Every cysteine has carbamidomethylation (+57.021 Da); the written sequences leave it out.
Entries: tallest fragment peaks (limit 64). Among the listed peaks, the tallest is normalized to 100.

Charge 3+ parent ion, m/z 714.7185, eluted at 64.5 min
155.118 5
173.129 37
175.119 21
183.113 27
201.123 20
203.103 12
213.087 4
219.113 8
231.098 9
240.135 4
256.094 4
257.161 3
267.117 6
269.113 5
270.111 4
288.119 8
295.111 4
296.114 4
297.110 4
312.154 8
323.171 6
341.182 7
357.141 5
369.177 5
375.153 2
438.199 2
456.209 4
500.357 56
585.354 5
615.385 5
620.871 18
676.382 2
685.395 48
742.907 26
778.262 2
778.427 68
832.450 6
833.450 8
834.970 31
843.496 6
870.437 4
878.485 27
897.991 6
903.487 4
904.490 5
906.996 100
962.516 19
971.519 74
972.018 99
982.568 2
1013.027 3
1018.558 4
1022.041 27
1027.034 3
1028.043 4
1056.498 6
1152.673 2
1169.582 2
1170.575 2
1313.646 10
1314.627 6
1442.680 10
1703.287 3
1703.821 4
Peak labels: y17^2 = 906.996, y18^2 iso1 = 972.018, y18^2 = 971.519, y14^2 = 778.427, y4 = 500.357, y12^2 = 685.395, a2 = 173.129, y15^2 = 834.970, y19^2 = 1022.041, b2-H2O = 183.113, y16^2 = 878.485, y13^2 = 742.907, y1 = 175.119, b2 = 201.123, y18-H2O^2 = 962.516, y11^2 = 620.871, internal-TE-CO = 203.103, internal-TE = 231.098, b3-H2O = 312.154, internal-TEG = 288.119, y17-H2O^2 = 897.991, y7 = 843.496, y10^2 = 585.354, y5 = 615.385, b4-H2O = 369.177, b5-H2O = 456.209, internal-TE-H2O = 213.087, internal-TEG-H2O = 270.111, y19-H2O^2 = 1013.027, y2-NH3 = 257.161, y8-NH3 = 982.568, y10-NH3 = 1152.673, internal-TEGS = 375.153
Peptide call: VTEGSIADEAGLRVEDIIVR (99%)
Precursor error: +0.4 ppm; Protein match: Z band alternatively spliced PDZ-motif protein 67, isoform G (Zasp67, Q9VT49); Residues: 34-53; Species: Drosophila melanogaster; Order taken from the database: G11-R13, V14-E15, I17-V19

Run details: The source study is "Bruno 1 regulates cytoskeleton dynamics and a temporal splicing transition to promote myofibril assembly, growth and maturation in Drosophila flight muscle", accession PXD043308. Organism of origin: Drosophila melanogaster. The sample: material: flight muscle. For digestion, trypsin was used. The mass spectrometer used was Q Exactive HF, with HCD as the fragmentation method.